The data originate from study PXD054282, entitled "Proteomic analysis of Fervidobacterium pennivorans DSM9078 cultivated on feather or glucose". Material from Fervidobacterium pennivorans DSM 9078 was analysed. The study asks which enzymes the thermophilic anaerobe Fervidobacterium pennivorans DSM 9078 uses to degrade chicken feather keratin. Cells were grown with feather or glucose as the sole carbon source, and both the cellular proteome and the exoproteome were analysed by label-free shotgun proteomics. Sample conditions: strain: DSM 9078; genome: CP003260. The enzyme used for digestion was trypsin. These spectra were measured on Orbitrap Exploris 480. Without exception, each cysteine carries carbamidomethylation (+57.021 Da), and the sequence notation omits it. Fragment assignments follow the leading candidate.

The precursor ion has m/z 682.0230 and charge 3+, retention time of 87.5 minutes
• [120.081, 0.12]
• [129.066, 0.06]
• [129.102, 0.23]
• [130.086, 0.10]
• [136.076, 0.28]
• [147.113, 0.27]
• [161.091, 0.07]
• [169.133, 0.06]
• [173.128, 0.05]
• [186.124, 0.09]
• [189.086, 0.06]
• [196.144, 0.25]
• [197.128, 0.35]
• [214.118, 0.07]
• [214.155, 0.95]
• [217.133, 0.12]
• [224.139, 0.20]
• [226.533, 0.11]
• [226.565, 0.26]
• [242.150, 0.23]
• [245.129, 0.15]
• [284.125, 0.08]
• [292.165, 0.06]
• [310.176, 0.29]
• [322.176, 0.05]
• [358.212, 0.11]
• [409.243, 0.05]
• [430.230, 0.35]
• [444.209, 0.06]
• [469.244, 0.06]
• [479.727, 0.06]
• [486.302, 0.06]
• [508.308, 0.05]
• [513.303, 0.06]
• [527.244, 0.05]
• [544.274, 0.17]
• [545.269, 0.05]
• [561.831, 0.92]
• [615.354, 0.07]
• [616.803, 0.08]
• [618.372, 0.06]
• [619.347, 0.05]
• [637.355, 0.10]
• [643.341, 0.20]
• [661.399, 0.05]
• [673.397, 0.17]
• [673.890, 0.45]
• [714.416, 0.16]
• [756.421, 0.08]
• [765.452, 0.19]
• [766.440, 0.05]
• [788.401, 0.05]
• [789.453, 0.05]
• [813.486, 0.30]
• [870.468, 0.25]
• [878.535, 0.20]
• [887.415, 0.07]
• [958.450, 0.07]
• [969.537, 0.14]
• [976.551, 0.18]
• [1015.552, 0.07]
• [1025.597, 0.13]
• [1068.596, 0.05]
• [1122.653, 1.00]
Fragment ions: 147.113 y1 +K | 430.230 y4 +PGE | 544.274 y5 +N | 643.341 y6 +V | 322.176 y6++ | 756.421 y7 +L | 870.468 y8 +N | 969.537 y9 +V | 1068.596 y10 +V | 189.086 b2 +TS | 129.102 y1-H2O | 130.086 y1-NH3 | 527.244 y5-NH3 | 887.415 b10-H2O | 958.450 b11-H2O | 161.091 a2
Match: TSSGTGALETAVVNLVNPGEK - 90%
Modified residues: none | Calculated monoisotopic mass: 2043.0484 Da | Backbone bonds with an ion: 9 of 20 | Protein: Serine-pyruvate aminotransferase/archaeal aspartate aminotransferase (Ferpe_0342, H9UAE0) | Observed mass: 2043.047 Da | Residues the ladder does not order: T1-S2, S3-A11, P18-E20